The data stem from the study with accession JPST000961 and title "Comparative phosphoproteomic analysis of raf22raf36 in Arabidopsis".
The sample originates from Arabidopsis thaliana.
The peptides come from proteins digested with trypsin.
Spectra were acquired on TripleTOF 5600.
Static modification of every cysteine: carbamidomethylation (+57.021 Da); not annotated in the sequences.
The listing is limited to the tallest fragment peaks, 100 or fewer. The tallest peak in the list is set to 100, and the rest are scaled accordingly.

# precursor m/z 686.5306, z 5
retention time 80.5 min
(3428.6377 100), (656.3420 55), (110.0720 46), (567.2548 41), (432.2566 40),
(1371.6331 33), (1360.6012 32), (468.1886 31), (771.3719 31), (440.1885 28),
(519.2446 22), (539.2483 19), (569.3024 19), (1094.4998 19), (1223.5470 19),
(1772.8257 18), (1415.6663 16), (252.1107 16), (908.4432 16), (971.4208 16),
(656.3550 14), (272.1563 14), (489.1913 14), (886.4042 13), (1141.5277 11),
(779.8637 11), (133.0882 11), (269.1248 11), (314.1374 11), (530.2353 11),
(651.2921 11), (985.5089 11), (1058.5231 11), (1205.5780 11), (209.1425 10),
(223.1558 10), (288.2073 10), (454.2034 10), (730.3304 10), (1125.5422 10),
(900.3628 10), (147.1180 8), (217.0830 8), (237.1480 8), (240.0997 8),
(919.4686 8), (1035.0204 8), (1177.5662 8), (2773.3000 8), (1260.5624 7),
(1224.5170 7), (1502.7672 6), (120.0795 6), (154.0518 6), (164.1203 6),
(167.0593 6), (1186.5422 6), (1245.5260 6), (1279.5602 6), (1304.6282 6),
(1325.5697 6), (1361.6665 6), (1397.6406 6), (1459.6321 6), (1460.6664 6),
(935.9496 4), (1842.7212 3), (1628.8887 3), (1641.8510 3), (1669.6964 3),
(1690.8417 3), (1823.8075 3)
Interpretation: SENHVFADAIGHHIQN[Deamidated]VVVHEGEHDSHGSIR (80%); or SENHVFADAIGHHIQ[Deamidated]NVVVHEGEHDSHGSIR (10%)
The site of the modification is ambiguous.
From protein: AT4G23670 protein (At4g23670, Q9SUR0)
Measured neutral mass: 3427.617 Da
Peak annotations, assuming the first: 110.07 Imm-H; 120.08 Imm-F; 217.08 b2; 252.11 internal-NH; 288.21 y2; 432.26 y4; 440.19 a4; 454.20 y12 3+; 468.19 b4; 519.24 y9 2+; 539.25 y10-NH3 2+; 567.25 b5; 656.34 y6; 730.33 y13 2+; 771.37 y7; 779.86 y14 2+; 886.40 b16 2+; 908.44 y8; 935.95 b17 2+; 971.42 b9; 1035.02 b19 2+; 1094.50 y10; 1141.53 b11; 1223.55 y11; 1260.56 b12-H2O; 1360.60 y12; 1397.64 b13-H2O; 1415.67 b13; 1772.83 y16; 2773.30 b25; 3428.64 precursor